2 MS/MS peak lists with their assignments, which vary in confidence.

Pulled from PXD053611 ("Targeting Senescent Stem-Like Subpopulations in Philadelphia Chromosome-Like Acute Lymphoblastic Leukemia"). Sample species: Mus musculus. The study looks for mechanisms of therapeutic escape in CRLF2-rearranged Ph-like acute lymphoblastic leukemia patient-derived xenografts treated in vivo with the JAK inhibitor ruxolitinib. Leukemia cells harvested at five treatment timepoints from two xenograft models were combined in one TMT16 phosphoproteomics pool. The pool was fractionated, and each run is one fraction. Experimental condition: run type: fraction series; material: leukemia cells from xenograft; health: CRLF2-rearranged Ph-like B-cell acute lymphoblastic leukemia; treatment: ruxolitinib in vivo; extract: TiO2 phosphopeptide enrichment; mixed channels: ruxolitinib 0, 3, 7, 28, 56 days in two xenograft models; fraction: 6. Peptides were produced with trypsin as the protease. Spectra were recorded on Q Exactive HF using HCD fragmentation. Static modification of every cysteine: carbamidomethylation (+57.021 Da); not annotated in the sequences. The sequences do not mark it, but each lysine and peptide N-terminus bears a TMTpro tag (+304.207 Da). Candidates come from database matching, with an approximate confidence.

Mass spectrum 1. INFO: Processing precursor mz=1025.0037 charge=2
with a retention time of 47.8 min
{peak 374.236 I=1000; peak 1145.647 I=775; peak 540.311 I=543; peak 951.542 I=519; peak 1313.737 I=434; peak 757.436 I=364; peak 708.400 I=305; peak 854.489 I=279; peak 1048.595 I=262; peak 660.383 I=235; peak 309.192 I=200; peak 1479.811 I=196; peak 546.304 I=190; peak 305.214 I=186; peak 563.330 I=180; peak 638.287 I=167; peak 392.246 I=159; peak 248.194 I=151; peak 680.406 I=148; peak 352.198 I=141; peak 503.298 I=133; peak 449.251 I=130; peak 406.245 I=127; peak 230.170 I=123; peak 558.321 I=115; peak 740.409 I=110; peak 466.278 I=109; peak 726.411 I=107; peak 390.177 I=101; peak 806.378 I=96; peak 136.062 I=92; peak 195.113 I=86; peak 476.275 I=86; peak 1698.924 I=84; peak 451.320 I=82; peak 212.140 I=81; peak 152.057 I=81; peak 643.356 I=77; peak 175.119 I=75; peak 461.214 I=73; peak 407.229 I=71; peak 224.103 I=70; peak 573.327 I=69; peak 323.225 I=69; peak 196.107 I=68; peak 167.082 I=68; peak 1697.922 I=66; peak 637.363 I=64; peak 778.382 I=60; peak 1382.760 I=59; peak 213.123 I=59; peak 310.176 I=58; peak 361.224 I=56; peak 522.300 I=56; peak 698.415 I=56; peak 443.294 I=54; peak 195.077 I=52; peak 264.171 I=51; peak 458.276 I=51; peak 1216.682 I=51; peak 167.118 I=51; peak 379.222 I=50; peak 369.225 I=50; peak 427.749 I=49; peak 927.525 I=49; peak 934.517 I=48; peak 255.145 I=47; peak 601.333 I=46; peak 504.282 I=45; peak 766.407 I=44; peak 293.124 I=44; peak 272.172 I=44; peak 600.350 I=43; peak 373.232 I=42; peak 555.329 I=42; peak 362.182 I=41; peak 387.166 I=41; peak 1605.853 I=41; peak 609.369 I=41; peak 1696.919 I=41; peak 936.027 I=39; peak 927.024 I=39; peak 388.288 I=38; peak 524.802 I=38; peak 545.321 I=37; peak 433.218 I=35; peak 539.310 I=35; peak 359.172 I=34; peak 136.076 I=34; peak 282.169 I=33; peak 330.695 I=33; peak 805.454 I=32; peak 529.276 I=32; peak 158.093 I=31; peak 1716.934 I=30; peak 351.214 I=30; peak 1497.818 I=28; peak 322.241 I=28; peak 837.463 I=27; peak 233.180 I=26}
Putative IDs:
- S(ph)PS(ph)PAPPPPPPPPPPR, 0.99
Mods: phosphorylation on S1 and phosphorylation on S3
Intensity explained: 47%
Species: Mus musculus
Ions assigned: y1-NH3 (158.093); internal PP-CO (167.118); y1 (175.119); internal PP (195.113); y2-NH3 (255.145); y2 (272.172); tag ion (305.214); y3-H2O (351.214); y3-NH3 (352.198); y3 (369.225); y8^2+ (427.749); y4-NH3 (449.251); y4 (466.278); y9^2+ (476.275); y10^2+ (524.802); y5-NH3 (546.304); y5 (563.330); y11^2+ (573.327); b3-H3PO4 (638.287); y6-NH3 (643.356); y6 (660.383); y7-NH3 (740.409); y7 (757.436); b5-H3PO4 (806.378); y8-NH3 (837.463); y8 (854.489); y9-NH3 (934.517); y9 (951.542); y10 (1048.595); y11 (1145.647); y12 (1216.682); y13 (1313.737); y14-H3PO4 (1382.760); y15-H3PO4 (1479.811)

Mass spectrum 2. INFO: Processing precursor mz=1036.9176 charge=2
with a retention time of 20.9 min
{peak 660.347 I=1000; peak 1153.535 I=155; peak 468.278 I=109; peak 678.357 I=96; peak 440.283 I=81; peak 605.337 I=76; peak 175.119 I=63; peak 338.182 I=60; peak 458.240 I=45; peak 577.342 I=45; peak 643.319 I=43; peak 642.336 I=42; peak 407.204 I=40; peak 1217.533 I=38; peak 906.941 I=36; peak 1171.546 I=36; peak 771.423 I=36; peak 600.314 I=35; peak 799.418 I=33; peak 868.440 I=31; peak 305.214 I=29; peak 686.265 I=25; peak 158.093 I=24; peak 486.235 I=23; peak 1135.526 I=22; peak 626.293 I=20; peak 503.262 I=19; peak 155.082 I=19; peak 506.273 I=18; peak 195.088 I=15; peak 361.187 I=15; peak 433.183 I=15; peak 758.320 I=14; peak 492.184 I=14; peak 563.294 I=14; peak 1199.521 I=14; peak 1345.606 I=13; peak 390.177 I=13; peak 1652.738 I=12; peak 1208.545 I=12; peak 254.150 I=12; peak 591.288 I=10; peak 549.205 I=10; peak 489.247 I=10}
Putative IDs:
- YHGHS(ph)M(ox)SDPGVS(ph)YR, 0.80
- YHGHSM(ox)S(ph)DPGVS(ph)YR, 0.20
Species: Mus musculus
Ions assigned under the best match: internal PG (155.082); y1-NH3 (158.093); y1 (175.119); internal HG (195.088); internal PGV (254.150); tag ion (305.214); y2 (338.182); y3-H3PO4 (407.204); a1 (440.283); b1 (468.278); y4-H3PO4 (506.273); y5-H3PO4 (563.294); a2 (577.342); b2 (605.337); y6-H3PO4 (660.347); y6 (758.320); a4 (771.423); b4 (799.418); b5-H3PO4 (868.440); b8-H3PO4 (1217.533)